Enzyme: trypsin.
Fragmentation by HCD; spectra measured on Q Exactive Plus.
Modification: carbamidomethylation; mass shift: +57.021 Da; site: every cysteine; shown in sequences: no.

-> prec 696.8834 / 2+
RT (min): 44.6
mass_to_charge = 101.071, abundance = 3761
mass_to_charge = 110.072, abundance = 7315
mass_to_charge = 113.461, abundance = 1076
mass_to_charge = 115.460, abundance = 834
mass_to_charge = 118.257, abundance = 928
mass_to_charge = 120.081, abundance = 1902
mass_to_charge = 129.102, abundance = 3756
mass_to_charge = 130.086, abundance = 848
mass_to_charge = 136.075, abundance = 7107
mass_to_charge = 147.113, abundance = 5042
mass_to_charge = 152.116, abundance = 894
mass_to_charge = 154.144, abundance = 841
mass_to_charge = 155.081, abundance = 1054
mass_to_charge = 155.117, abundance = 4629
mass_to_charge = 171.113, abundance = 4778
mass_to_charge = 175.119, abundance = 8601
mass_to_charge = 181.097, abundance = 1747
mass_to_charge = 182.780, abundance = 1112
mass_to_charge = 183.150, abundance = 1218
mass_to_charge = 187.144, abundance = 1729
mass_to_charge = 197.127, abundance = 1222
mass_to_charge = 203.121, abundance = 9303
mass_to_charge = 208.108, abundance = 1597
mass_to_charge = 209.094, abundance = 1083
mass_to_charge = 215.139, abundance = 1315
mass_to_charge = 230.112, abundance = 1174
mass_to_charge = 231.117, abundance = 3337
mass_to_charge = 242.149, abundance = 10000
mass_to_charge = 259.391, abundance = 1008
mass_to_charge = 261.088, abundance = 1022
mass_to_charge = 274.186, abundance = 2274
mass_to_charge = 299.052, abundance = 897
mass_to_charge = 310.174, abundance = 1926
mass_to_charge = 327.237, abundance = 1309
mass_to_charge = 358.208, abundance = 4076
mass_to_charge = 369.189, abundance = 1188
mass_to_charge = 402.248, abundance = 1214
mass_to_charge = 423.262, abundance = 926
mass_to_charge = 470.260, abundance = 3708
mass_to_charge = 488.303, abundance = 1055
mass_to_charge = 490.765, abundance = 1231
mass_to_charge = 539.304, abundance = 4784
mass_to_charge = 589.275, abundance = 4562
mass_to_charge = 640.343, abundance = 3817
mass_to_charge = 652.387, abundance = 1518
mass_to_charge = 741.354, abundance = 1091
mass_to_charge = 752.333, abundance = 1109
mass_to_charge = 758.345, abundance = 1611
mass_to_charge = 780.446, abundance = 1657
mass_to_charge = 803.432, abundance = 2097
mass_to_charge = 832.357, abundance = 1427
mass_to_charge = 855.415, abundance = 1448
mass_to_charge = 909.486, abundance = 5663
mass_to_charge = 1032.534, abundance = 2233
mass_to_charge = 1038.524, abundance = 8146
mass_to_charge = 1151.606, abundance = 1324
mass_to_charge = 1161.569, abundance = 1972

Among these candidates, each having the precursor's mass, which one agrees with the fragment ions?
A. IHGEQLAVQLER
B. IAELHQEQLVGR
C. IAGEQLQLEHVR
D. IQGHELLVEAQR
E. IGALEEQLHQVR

The peptide is IGALEEQLHQVR (E). Matched fragment ions of the b and y series: 3 for A, 2 for B, 5 for C, 5 for D and 12 for E.

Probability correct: 99%
Identified fragments: b3 = 242.149 | y1 = 175.119 | y8 = 1038.524 | immonium H = 110.072 | y7 = 909.486 | y4 = 539.304 | b2 = 171.113 | y11²⁺ = 640.343 | immonium Q = 101.071 | y2 = 274.186 | y6 = 780.446 | y5 = 652.387 | y9 = 1151.606 | y3 = 402.248